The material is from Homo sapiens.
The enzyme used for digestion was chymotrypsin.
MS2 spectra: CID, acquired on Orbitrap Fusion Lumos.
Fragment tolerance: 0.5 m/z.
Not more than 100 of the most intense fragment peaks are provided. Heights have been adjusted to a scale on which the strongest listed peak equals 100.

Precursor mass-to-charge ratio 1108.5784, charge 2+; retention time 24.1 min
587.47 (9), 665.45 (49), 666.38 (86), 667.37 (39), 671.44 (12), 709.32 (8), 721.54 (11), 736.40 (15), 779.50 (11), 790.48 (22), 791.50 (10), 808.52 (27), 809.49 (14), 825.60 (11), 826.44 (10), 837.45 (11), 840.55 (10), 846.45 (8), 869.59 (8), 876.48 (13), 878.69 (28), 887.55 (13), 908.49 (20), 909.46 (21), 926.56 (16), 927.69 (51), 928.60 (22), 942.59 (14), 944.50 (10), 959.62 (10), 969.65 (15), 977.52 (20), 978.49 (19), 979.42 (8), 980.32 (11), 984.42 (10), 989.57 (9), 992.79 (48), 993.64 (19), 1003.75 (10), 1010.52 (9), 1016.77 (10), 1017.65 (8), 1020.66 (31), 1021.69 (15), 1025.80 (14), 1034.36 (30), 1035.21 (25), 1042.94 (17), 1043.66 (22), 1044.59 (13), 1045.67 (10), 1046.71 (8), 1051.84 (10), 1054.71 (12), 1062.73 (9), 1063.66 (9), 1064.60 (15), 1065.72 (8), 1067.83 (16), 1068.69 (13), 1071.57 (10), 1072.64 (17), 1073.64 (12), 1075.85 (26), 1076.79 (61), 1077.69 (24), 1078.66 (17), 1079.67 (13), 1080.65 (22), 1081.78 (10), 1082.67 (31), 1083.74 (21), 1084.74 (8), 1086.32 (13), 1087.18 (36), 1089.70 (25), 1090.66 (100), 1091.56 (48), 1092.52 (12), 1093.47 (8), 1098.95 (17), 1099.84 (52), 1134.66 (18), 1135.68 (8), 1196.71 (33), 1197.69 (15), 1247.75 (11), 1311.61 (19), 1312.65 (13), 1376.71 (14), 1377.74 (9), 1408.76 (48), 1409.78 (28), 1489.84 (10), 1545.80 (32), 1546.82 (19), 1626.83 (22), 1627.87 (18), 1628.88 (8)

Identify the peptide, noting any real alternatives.
MMAKKHLEINPDHPIVETL - high

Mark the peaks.
671.44	y6
808.52	y7
1020.66	y9
1134.66	y10
1247.75	y11
1376.71	y12
1489.84	y13
1626.83	y14
840.55	b7
969.65	b8
1082.67	b9
1196.71	b10
1408.76	b12
1545.80	b13
992.79	b17 2+
790.48	y7-H2O
1064.60	b9-H2O
1099.84	precursor-H2O 2+
791.50	y7-H2O isotope
809.49	y7 isotope
1021.69	y9 isotope
1065.72	b9-H2O isotope
1083.74	b9 isotope
1135.68	y10 isotope
1197.69	b10 isotope
1377.74	y12 isotope
1409.78	b12 isotope
1546.82	b13 isotope
1627.87	y14 isotope

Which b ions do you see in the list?
b7, b8, b9, b10, b12, b13 and b17.

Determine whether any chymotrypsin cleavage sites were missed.
1: after L7.

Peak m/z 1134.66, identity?
m/z 1134.66, ion y10, the last 10 residues (NPDHPIVETL), charge 1+.

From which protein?
Heat shock protein HSP 90-beta (HSP90AB1, P08238), residues 620 to 638.